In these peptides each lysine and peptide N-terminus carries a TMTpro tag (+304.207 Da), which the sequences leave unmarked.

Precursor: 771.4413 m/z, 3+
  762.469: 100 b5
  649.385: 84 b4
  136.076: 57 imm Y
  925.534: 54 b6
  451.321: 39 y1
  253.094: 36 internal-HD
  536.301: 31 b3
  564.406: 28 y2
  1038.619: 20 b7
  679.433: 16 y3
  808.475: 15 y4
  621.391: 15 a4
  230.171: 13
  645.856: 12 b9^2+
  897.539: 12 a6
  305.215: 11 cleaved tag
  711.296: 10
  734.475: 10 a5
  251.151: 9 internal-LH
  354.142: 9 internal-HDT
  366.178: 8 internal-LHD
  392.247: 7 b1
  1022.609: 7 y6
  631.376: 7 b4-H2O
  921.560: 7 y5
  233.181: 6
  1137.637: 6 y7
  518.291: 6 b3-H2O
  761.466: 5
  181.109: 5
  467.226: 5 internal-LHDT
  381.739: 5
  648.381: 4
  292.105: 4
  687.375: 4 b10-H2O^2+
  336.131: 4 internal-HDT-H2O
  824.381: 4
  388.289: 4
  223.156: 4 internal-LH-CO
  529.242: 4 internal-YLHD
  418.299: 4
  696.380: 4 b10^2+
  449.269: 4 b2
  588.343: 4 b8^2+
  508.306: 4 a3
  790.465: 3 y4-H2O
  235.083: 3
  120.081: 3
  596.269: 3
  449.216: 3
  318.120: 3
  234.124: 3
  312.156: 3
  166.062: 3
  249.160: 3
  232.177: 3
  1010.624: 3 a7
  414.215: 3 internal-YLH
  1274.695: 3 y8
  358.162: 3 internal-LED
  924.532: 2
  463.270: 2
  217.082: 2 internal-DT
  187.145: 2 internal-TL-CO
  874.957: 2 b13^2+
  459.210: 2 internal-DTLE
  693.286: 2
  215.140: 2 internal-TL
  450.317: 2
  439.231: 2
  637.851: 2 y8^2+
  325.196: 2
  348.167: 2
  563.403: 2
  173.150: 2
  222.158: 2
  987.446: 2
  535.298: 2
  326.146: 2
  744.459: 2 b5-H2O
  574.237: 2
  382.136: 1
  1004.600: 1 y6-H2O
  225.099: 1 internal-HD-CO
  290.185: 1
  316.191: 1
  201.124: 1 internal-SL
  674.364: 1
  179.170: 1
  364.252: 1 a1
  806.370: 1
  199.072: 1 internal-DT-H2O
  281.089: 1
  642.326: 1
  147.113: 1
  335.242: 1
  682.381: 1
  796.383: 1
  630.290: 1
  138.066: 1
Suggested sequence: SGSLLYLHDTLEDIK [high]
Chemical formula: C92[13C]14H172N20[15N]4O32 | Precursor mass error: +4.3 ppm | Matched intensity: 83% | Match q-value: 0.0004 | Observed mass: 2311.302 Da

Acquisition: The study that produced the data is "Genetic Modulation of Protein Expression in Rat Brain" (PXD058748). Organism: Rattus norvegicus. Conditions of this sample: material: whole brain. The proteins had been digested by trypsin. Fragmentation was carried out by HCD, with Orbitrap Fusion as the instrument.